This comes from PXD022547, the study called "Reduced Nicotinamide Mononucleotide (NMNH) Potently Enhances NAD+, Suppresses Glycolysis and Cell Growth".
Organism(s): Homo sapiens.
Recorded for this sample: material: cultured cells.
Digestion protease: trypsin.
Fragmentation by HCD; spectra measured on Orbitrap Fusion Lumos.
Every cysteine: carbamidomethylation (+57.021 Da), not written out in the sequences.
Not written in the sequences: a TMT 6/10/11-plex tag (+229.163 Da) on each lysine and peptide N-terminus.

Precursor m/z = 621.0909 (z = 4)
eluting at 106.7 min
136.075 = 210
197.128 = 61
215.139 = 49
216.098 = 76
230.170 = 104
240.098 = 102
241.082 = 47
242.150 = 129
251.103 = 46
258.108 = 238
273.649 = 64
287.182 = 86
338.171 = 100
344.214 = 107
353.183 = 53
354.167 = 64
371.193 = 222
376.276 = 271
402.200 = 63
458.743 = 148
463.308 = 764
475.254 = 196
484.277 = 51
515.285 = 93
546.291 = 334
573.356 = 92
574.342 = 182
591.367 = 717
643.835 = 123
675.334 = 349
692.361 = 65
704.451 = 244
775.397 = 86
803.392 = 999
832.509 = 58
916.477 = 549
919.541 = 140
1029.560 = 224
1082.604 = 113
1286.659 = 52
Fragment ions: 376.276: y1+ +K, 463.308: y2+ +S, 591.367: y3+ +Q, 704.451: y4+ +I, 832.509: y5+ +Q, 919.541: y6+ +S, 1082.604: y7+ +Y, 344.214: b1+ +N, 475.254: b2+ +M, 546.291: b3+ +A, 675.334: b4+ +E, 803.392: b5+ +Q, 916.477: b6+ +I, 1029.560: b7+ +I, 1286.659: b9+ +QE, 573.356: y3-H2O+, 574.342: y3-NH3+, 287.182: y3-H2O++, 775.397: a5+, 216.098: internal-SQ, 240.098: internal-EQ-H2O, 242.150: internal-QI, 251.103: internal-YS, 258.108: internal-EQ, 353.183: internal-EQI-H2O, 371.193: internal-EQI, 484.277: internal-EQII, 136.075: imm(Y), 230.170: tag ion
Best match: NMAEQIIQEIYSQIQSK (very high, 99%)
Mods: only the fixed ones | Calculated mass: 2480.3351 Da | Bond coverage: 15 of 16 | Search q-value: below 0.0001 | Organism: Homo sapiens | Order taken from the database: Q8-E9